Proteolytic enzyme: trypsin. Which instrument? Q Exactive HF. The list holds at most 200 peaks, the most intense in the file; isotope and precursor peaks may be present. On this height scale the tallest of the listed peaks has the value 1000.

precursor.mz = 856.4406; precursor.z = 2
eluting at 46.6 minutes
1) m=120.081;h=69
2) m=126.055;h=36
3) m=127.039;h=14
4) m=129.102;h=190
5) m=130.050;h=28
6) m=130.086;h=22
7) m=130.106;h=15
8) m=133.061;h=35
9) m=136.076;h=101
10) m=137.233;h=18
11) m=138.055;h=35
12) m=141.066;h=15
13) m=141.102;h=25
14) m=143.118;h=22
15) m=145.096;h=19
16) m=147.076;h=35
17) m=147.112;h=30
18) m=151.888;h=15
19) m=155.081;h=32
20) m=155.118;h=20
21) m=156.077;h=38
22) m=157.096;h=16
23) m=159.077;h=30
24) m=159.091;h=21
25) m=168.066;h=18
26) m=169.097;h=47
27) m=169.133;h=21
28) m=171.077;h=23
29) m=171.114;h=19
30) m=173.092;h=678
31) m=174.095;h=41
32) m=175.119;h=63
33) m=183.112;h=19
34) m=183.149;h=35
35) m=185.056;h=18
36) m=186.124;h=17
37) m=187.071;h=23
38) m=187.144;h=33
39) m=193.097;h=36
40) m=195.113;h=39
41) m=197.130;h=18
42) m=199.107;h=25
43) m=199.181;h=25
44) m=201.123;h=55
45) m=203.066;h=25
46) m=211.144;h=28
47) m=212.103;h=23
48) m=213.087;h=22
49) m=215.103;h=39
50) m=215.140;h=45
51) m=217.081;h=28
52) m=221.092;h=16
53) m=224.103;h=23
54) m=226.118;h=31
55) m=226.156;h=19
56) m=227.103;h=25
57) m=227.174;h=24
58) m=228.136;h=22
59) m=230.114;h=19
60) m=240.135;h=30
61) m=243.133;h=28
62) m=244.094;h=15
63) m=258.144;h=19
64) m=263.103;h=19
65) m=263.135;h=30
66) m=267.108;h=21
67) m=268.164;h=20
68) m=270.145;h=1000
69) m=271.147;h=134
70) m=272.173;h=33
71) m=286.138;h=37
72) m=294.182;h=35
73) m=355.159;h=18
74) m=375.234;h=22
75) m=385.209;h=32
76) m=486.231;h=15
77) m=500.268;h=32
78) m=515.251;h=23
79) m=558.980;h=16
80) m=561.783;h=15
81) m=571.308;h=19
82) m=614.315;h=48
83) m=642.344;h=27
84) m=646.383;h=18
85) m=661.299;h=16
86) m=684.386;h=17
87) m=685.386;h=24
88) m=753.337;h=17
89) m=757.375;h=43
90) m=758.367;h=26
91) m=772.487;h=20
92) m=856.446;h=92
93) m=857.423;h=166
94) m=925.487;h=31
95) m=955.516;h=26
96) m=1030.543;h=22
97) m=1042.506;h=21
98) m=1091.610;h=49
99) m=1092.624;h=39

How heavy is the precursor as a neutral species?
With 1.00728 as the proton mass, (m/z − 1.00728) × 2 = 1710.867 Da.

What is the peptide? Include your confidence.
1. LEKEAADVVDASTLPPG [secure, 98%]

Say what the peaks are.
y3 (270.145), y2 (173.092), y3 isotope (271.147), precursor^2+ (856.446), a2 (215.140), b7 (757.375), y2 isotope (174.095), PP internal (195.113), DV internal (215.103), ADV internal (286.138), LP-CO internal (183.149), ADVV internal (385.209), y2-H2O (155.081), b4 (500.268), EK-H2O internal (240.135), AS internal (159.077), b2 (243.133), LP internal (211.144), b6 (642.344), b9 (955.516), AD internal (187.071), b5 (571.308), EK internal (258.144), AS-H2O internal (141.066)

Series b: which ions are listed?
b2, b4, b5, b6, b7 and b9.